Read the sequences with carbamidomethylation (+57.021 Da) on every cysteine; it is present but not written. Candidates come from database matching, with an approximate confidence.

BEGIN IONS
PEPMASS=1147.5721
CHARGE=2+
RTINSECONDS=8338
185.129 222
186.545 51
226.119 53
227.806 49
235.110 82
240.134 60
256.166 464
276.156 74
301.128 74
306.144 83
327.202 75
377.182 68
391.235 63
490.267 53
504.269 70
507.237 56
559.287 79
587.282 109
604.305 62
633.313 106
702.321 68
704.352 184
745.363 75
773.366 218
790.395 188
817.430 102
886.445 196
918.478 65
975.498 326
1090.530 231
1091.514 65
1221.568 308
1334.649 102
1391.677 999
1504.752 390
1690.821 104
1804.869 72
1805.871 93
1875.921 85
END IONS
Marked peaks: 276.156 (y2) | 504.269 (y4) | 633.313 (y5) | 704.352 (y6) | 817.430 (y7) | 918.478 (y8) | 975.498 (y9) | 1090.530 (y10) | 1221.568 (y11) | 1334.649 (y12) | 1391.677 (y13) | 1504.752 (y14) | 1690.821 (y15) | 1804.869 (y16) | 1875.921 (y17) | 185.129 (b2) | 256.166 (b3) | 490.267 (b5) | 604.305 (b6) | 790.395 (b7) | 587.282 (b6-NH3) | 773.366 (b7-NH3) | 886.445 (b8-NH3) | 235.110 (internal-AY) | 301.128 (internal-NW) | 306.144 (internal-AYA) | 1805.871 (y16 13C)
Possible identities:
#1 ALAYANWLGLMDGTLAEEVEK (prob. 0.99)
Formula: C103H160N24O33S | Monoisotopic mass: 2293.1300 Da | Explained intensity: 87% | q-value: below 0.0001 | Protein match: Malate synthase G (glcB, A1B9C3) | Protein positions: 274-294 | Taxon: Paracoccus denitrificans | Precursor neutral mass: 2293.130 Da | Order not fixed by the main ion series: A1-L2, E18-V19, E20-K21

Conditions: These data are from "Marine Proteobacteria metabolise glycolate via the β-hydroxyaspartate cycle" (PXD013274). Taxonomy: Paracoccus denitrificans PD1222. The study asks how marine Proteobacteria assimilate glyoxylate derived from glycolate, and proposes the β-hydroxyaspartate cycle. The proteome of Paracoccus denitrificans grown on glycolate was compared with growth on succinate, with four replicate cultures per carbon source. The sample: strain: PD1222; material: cells; time: mid-exponential phase; extract: SDS lysate, tryptic peptides (SP3). Protein cleavage by trypsin. The mass spectrometer used for acquisition was Q Exactive.